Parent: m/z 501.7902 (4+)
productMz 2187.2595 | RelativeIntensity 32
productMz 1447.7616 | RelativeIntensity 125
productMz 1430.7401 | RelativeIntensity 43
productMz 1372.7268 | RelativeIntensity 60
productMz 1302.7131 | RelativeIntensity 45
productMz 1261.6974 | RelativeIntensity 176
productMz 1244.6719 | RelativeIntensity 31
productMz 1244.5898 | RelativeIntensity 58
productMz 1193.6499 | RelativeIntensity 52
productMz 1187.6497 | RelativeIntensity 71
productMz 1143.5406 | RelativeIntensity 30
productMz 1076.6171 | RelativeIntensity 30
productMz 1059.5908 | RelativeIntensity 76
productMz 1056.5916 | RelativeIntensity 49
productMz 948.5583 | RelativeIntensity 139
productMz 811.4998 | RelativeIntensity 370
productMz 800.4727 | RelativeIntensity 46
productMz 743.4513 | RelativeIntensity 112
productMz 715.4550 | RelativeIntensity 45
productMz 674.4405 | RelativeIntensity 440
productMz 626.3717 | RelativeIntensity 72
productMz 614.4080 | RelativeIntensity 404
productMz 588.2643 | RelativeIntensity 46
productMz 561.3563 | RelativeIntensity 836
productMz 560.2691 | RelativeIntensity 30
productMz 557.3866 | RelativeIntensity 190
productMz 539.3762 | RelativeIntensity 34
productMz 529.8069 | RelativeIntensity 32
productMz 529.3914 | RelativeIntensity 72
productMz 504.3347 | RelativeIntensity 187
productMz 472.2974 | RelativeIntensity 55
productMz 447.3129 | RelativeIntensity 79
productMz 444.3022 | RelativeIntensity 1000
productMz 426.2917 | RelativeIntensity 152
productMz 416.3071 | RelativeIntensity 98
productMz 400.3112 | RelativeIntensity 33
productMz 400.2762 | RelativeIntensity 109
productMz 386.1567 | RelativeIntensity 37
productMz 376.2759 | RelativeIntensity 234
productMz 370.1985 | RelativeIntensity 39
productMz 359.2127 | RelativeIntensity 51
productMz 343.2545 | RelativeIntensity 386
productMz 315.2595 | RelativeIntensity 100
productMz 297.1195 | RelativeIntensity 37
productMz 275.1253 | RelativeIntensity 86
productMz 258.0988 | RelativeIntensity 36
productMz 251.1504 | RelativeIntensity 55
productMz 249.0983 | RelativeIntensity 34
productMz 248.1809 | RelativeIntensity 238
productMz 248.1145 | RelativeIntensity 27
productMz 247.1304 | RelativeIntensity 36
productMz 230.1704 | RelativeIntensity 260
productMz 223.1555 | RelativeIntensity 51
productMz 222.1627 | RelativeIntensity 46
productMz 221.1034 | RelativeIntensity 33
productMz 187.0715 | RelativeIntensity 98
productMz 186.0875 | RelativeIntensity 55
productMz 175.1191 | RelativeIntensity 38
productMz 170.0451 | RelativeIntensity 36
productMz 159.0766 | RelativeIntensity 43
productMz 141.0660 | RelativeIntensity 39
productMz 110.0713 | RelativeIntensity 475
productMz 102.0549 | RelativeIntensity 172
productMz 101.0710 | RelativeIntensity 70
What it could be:
* [TMT6plex]-LTIGEGQQHHLGGAK[TMT6plex] [99%]
Modified residues: a TMT 6/10/11-plex tag on the N-terminus and a TMT 6/10/11-plex tag on K15
Molecular formula: C82[13C]8H148N24[15N]2O25
Precursor error: -0.1 ppm
Explained intensity: 85%
Backbone bonds with an ion: 14 of 14
Species: Homo sapiens
Peaks accounted for: 376.28 [y1] | 447.31 [y2] | 504.33 [y3] | 561.36 [y4] | 674.44 [y5] | 811.50 [y6] | 948.56 [y7] | 1076.62 [y8] | 1261.70 [y10] | 1447.76 [y12] | 343.25 [b1] | 444.30 [b2] | 557.39 [b3] | 614.41 [b4] | 743.45 [b5] | 800.47 [b6] | 1056.59 [b8] | 1193.65 [b9] | 1059.59 [y8-NH3] | 1187.65 [y9-NH3] | 1244.67 [y10-NH3] | 1372.73 [y11-H2O] | 1430.74 [y12-NH3] | 426.29 [b2-H2O] | 539.38 [b3-H2O] | 315.26 [a1] | 416.31 [a2] | 529.39 [a3] | 715.46 [a5] | 159.08 [int(GE-CO)] | 186.09 [int(GQ)] | 187.07 [int(GE)] | 223.16 [int(HL-CO)] | 247.13 [int(HH-CO)] | 251.15 [int(HL)] | 275.13 [int(HH)] | 101.07 [imm(Q)] | 102.05 [imm(E)] | 110.07 [imm(H)] | 230.17 [whole tag]

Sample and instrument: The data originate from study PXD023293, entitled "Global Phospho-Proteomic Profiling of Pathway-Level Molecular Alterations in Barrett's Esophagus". The sample was sourced from Homo sapiens. Conditions of this sample: material: esophageal biopsy; multiplexed: Barrett's esophagus, paired adjacent normal and non-Barrett's control biopsies. The sample was digested using trypsin. Analysis was carried out on Q Exactive HF-X. Charge deconvolution was applied to those fragments whose charge was readable.